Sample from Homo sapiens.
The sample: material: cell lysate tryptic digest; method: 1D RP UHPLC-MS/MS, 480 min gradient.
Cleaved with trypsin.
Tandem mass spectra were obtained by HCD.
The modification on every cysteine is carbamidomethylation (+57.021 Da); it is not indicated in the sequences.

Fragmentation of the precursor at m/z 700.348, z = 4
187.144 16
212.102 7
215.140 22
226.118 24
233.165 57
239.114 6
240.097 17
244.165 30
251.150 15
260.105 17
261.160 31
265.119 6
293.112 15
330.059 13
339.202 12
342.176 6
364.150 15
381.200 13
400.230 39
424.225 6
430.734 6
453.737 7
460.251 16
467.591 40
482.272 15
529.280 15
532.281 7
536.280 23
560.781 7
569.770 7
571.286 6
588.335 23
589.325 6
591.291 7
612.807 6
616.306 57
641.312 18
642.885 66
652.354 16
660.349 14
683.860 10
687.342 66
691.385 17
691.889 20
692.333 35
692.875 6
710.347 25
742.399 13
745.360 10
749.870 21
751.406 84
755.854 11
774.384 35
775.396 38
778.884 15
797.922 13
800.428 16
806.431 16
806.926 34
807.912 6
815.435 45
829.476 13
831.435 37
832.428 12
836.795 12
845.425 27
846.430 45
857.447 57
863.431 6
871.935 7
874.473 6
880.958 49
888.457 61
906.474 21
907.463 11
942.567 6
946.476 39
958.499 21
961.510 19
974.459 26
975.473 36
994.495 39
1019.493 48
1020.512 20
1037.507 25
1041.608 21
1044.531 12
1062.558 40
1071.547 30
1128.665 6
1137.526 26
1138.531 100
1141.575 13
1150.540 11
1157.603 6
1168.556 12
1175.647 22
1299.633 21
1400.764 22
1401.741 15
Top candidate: EQTLHTPVMMQTPQLTSTIMREPK selected as M+1 (90%)
Modified residues: none | Theoretical neutral mass: 2796.3972 Da | Source protein: Cohesin subunit SA-2 (STAG2, Q8N3U4) | Location: 1107-1130 | Observed mass: 2797.363 Da (M+1 peak) | Residues the ladder does not order: E1-T6, P7-V8, T18-I19, M20-E22, P23-K24
Peak identities: 751.406 = y13²⁺, 888.457 = b8-H2O, 857.447 = y7-NH3, 880.958 = y15²⁺, 1019.493 = b9-H2O, 815.435 = y14²⁺, 1062.558 = y9, 467.591 = y12³⁺, 946.476 = y16²⁺, 692.333 = b6-H2O, 806.926 = y14-NH3²⁺, 244.165 = y2, 710.347 = b6, 1037.507 = b9, 588.335 = y10²⁺, 1400.764 = y12, 1175.647 = y10, 906.474 = b8, 961.510 = y8, 240.097 = b2-H2O, 806.431 = y14-H2O²⁺, 652.354 = y11²⁺, 660.349 = y5, 742.399 = y13-H2O²⁺, 1168.556 = b10, 1044.531 = y18²⁺, 339.202 = internal PQL, 1150.540 = b10-H2O, 453.737 = b8²⁺, 591.291 = b5-H2O, 874.473 = y7